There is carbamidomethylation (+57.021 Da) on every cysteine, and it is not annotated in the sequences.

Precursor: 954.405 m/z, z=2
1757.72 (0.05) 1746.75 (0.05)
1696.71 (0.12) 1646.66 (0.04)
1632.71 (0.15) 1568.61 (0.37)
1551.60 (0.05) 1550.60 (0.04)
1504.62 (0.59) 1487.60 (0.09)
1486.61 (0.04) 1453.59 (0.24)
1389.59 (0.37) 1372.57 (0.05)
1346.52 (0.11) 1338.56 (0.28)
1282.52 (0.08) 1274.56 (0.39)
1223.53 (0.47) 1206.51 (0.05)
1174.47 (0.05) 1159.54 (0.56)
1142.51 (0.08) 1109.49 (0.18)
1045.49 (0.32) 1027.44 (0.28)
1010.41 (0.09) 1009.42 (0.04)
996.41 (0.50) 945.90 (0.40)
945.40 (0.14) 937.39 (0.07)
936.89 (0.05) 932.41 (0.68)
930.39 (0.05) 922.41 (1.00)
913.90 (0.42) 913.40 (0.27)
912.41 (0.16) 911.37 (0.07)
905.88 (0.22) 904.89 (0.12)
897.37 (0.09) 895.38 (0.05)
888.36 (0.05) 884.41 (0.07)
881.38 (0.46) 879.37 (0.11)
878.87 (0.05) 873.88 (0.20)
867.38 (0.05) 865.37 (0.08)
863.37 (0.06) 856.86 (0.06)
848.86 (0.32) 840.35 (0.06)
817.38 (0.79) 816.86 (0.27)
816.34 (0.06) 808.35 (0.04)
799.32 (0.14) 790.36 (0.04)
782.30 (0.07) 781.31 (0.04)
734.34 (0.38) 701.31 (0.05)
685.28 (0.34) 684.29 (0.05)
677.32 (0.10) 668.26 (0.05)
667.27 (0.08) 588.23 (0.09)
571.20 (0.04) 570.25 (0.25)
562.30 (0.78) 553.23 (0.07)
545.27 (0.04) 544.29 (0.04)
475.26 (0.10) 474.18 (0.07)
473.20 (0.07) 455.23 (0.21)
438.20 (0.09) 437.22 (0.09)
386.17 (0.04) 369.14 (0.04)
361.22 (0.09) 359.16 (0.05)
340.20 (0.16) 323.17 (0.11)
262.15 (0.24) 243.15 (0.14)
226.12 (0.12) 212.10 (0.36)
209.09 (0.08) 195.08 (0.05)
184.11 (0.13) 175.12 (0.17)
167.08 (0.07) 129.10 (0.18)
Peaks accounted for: 175.12 y1, 262.15 y2, 361.22 y3, 475.26 y4, 562.30 y5, 677.32 y6, 734.34 y7, 881.38 y8, 996.41 y9, 1109.49 y10, 1223.53 y11, 1338.56 y12, 1453.59 y13, 1568.61 y14, 1696.71 y15, 848.86 y15(2+), 905.88 y16(2+), 212.10 b2, 340.20 b3, 455.23 b4, 570.25 b5, 685.28 b6, 799.32 b7, 912.41 b8, 1027.44 b9, 1174.47 b10, 1346.52 b12, 1646.66 b15, 544.29 y5-18, 545.27 y5-17, 817.38 y8-64, 863.37 y8-18, 932.41 y9-64, 1045.49 y10-64, 1159.54 y11-64, 1206.51 y11-17, 1274.56 y12-64, 1389.59 y13-64, 1504.62 y14-64, 1550.60 y14-18, 1551.60 y14-17, 1632.71 y15-64, 816.86 y15-64(2+), 840.35 y15-17(2+), 1746.75 y16-64, 873.88 y16-64(2+), 897.37 y16-17(2+), 195.08 b2-17, 323.17 b3-17, 437.22 b4-18, 438.20 b4-17, 553.23 b5-17, 667.27 b6-18, 668.26 b6-17, 781.31 b7-18, 782.30 b7-17, 895.38 b8-17, 1009.42 b9-18, 1010.41 b9-17, 1282.52 b12-64, 184.11 a2, 884.41 a8, 922.41 precursor-64(2+), 945.40 precursor-18(2+), 945.90 precursor-17(2+), 243.15 internal NK, 359.16 internal KDD, 473.20 internal NKDD, 474.18 internal KDDD
Shortlist:
1. PNKDDDNLDM(+15.99)GDSNVSR	99%
Modifications: oxidation on M10 | Elemental formula: C73H118N24O34S | Calculated monoisotopic mass: 1906.7963 Da | Intensity explained: 85% | Backbone bonds with an ion: 16 of 16 | Measured neutral mass: 1906.795 Da | Order not fixed by the main ion series: none

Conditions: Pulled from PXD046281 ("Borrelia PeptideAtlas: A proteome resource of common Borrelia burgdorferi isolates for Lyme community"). The sample is from Borreliella burgdorferi. Conditions of this sample: run type: fraction series; strain: B31-5A4; extract: total proteome, high pH reversed-phase fractionation; fraction: fraction 5.